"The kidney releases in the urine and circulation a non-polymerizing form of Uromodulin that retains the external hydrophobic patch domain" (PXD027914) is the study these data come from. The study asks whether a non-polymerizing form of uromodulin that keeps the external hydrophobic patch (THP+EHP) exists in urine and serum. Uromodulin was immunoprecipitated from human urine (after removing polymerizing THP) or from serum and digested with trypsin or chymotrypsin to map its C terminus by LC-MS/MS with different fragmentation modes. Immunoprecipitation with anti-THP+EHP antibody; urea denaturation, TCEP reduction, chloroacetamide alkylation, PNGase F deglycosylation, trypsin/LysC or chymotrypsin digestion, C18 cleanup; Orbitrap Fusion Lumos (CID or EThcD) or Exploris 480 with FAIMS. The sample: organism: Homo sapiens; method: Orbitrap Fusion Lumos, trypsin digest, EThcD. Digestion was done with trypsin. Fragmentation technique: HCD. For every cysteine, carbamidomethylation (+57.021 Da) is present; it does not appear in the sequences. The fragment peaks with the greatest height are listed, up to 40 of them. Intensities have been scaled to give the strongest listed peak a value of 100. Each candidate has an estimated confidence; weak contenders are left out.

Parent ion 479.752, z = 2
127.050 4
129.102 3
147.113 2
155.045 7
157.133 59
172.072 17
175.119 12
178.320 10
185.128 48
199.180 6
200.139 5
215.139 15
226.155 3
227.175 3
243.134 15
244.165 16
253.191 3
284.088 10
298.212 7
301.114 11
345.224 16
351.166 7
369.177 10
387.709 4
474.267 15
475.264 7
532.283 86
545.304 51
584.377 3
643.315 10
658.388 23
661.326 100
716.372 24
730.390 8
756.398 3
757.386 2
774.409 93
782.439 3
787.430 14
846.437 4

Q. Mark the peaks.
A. 175.119 -> y1 +R, 345.224 -> y3 +GI, 474.267 -> y4 +E, 545.304 -> y5 +A, 658.388 -> y6 +L, 787.430 -> y7 +E, 172.072 -> b2 +GN, 301.114 -> b3 +E, 155.045 -> b2-NH3, 284.088 -> b3-NH3

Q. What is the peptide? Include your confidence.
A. GNELAEGIR
Confidence in the match: 99%
Likely also present: ALLEGSNVR, 2+, precursor 479.77. Ions: 185.128 -> b2, 298.212 -> b3, 475.264 -> y4, 532.283 -> y5, 661.326 -> y6, 774.409 -> y7